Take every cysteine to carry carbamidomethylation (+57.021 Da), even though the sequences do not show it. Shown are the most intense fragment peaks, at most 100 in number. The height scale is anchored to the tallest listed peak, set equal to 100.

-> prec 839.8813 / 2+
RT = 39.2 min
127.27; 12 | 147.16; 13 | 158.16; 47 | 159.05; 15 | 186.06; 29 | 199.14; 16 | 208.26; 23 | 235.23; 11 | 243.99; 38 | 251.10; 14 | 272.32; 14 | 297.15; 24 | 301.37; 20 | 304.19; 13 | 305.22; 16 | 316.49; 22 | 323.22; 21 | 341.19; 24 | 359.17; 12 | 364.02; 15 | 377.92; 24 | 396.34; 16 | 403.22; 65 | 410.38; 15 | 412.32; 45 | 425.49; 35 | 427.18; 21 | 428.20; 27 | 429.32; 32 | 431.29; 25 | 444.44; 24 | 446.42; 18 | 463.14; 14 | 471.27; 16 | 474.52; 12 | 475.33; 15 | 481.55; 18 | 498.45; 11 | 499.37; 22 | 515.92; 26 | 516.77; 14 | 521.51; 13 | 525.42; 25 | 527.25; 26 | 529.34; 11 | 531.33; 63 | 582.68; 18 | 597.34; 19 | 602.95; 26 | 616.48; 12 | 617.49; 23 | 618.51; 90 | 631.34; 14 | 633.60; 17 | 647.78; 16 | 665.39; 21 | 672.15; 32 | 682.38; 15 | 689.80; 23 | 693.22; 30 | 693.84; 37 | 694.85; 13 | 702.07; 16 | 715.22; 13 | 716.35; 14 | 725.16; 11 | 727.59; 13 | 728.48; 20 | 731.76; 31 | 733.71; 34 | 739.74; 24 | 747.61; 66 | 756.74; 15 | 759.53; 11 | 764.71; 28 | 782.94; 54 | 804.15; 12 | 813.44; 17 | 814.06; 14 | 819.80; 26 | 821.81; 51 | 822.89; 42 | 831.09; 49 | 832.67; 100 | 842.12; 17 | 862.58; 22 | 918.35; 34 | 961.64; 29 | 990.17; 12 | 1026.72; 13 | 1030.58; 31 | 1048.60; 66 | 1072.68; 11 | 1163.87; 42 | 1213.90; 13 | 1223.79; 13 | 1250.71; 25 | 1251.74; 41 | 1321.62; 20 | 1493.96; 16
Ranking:
- NAN(+0.98)GASDSETLSGAVER (98%)
Monoisotopic mass: 1677.7442 Da | Matched intensity: 41% | Backbone bonds with an ion: 15 of 16 | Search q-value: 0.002 | Protein: DNA-binding transcriptional regulator NtrC (glnG, A0A1S1P8H2) | Organism: Methylorubrum extorquens | Residues whose order the peaks leave open: E16-R17
What each peak is: a2 158.16, b2 186.06, b3 301.37, y2 304.19, b4-NH3 341.19, y3 403.22, b5-NH3 412.32, b5 429.32, y4 474.52, y9^2 481.55, b6-H2O 498.45, b6-NH3 499.37, y5 531.33, y11^2 582.68, y6 618.51, b7 631.34, y7 731.76, y15^2 747.61, y16^2 782.94, precursor-H2O^2 831.09, y8 832.67, y9 961.64, y10 1048.60, y11 1163.87, y12 1250.71, y13 1321.62, y15 1493.96

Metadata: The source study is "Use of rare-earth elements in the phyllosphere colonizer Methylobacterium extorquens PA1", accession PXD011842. This sample is of Methylorubrum extorquens PA1 origin. Sample conditions: strain: PA1; material: bacterial cells. The proteins had been digested by trypsin. Mass spectrometer Orbitrap Fusion, fragmentation HCD. Fragment masses are of low resolution, good to about 0.5 m/z.